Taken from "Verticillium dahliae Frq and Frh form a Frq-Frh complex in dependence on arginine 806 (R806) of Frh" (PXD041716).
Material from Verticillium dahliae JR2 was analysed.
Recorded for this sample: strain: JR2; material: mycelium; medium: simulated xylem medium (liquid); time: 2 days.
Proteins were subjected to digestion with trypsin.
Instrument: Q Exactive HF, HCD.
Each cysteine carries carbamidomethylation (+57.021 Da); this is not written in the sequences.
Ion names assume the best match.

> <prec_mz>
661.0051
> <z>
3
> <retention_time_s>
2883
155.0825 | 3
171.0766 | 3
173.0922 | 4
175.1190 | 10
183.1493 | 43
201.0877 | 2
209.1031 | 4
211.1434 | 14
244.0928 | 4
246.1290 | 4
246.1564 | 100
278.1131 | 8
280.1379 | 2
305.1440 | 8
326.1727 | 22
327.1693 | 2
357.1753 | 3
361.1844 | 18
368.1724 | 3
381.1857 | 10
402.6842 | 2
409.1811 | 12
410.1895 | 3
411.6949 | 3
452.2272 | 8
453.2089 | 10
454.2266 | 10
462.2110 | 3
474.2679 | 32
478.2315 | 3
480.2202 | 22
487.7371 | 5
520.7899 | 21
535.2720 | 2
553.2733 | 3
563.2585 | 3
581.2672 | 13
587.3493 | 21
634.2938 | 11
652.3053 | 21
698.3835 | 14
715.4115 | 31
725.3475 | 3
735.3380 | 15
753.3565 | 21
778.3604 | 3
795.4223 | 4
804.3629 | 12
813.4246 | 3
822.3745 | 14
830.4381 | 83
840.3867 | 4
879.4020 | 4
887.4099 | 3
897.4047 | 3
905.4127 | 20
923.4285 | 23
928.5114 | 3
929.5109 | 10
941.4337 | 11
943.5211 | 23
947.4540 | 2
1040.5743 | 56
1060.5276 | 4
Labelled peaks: 175.1190 = y1 +R; 246.1564 = y2 +A; 361.1844 = y3 +D; 474.2679 = y4 +L; 587.3493 = y5 +L; 715.4115 = y6 +Q; 830.4381 = y7 +D; 943.5211 = y8 +I; 1040.5743 = y9 +P; 520.7899 = y9 2+; 201.0877 = b2 +AE; 409.1811 = b4 +AH; 480.2202 = b5 +A; 581.2672 = b6 +T; 652.3053 = b7 +A; 753.3565 = b8 +T; 840.3867 = b9 +S; 941.4337 = b10 +T; 698.3835 = y6-NH3; 462.2110 = b5-H2O; 563.2585 = b6-H2O; 634.2938 = b7-H2O; 735.3380 = b8-H2O; 368.1724 = b8-H2O 2+; 822.3745 = b9-H2O; 411.6949 = b9-H2O 2+; 923.4285 = b10-H2O; 173.0922 = a2; 381.1857 = a4; 452.2272 = a5; 553.2733 = a6; 183.1493 = int. PI-CO; 209.1031 = int. AH; 211.1434 = int. PI; 244.0928 = int. DQ; 326.1727 = int. PID; 357.1753 = int. IDQ; 454.2266 = int. PIDQ
First choice: AEAHATATSTPIDQLLDAR (0.99)
Formula: C83H137N25O31 | Monoisotopic mass: 1979.9912 Da | Intensity explained: 85% | Bond coverage: 16 of 18 | From protein: DUF1993 domain-containing protein (BJF96_g6970, A0A2J8BYC1) | Residues: 27-45 | Organism: Verticillium dahliae | Measured neutral mass: 1979.993 Da | Order not shown by the fragments: A1-E2, A3-H4